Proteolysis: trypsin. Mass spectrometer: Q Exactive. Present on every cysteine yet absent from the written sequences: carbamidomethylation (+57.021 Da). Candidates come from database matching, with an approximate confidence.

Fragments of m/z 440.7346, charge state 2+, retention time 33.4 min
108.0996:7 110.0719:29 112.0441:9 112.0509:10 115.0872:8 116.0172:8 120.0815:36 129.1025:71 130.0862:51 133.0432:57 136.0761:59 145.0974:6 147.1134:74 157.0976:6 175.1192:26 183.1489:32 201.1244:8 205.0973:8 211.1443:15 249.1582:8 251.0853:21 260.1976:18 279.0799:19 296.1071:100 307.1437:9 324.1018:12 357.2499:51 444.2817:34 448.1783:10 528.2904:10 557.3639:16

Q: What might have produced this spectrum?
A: {"CYLSPIK": "very strong, 99%"}

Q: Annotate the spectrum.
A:
ion	m/z
a2	296.1071
y1	147.1134
y1-H2O	129.1025
immonium Y	136.0761
a1	133.0432
y1-NH3	130.0862
y3	357.2499
y4	444.2817
int PI-CO	183.1489
y2	260.1976
y5	557.3639
int PI	211.1443
b2	324.1018
int LS	201.1244

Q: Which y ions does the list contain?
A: y1, y2, y3, y4 and y5.

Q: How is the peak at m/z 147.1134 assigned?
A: The ion observed at m/z 147.1134 is y1. It represents the last residue (K), charge 1+.